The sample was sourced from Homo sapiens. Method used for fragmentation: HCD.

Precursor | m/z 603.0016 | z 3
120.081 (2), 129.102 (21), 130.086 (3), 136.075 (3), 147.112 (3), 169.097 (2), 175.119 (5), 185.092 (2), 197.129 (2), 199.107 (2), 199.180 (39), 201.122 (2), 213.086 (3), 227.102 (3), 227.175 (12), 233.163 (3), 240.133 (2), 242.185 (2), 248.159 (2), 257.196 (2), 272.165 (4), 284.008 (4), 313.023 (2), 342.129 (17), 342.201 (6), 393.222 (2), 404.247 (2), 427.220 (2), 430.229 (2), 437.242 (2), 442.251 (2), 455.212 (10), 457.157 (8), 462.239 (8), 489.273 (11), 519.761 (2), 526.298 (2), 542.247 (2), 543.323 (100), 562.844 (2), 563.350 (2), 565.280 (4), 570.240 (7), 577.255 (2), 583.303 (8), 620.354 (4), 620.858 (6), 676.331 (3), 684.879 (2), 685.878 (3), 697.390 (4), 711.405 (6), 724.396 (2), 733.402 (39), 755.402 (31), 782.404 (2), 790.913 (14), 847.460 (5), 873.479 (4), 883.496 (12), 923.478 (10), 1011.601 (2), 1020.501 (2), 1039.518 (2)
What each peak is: 175.119 -> y1 +R, 543.323 -> y5, 272.165 -> y5^2+, 755.402 -> y7 +PD, 883.496 -> y8 +K, 442.251 -> y8^2+, 1011.601 -> y9 +K, 562.844 -> y10^2+ +L, 620.354 -> y11^2+ +D, 684.879 -> y12^2+ +E, 733.402 -> y13^2+ +P, 489.273 -> y13^3+, 790.913 -> y14^2+ +D, 847.460 -> y15^2+ +L, 227.175 -> b2 +LL, 342.201 -> b3 +D, 526.298 -> y5-17, 724.396 -> y13-18^2+, 782.404 -> y14-17^2+, 199.180 -> a2, 169.097 -> internal PA, 185.092 -> internal DP-28, 199.107 -> internal PE-28, 201.122 -> internal SL, 213.086 -> internal DP, 227.102 -> internal PE, 242.185 -> internal LK, 257.196 -> internal KK, 342.129 -> internal DPE, 455.212 -> internal LDPE, 457.157 -> internal DPED, 583.303 -> internal PEDLK, 711.405 -> internal PEDLKK, 563.350 -> y10^2+ iso1, 620.858 -> y11^2+ iso1
Likeliest peptide: LLDPEDLKKPDPASLR, probability 99%
Mods: none
Molecular formula: C80H135N21O26
Explained intensity: 77%
Backbone bonds with an ion: 11 of 15
Protein: Anamorsin (CIAPIN1, Q6FI81)
Residues: 218-233
Organism: Homo sapiens
Observed mass: 1805.983 Da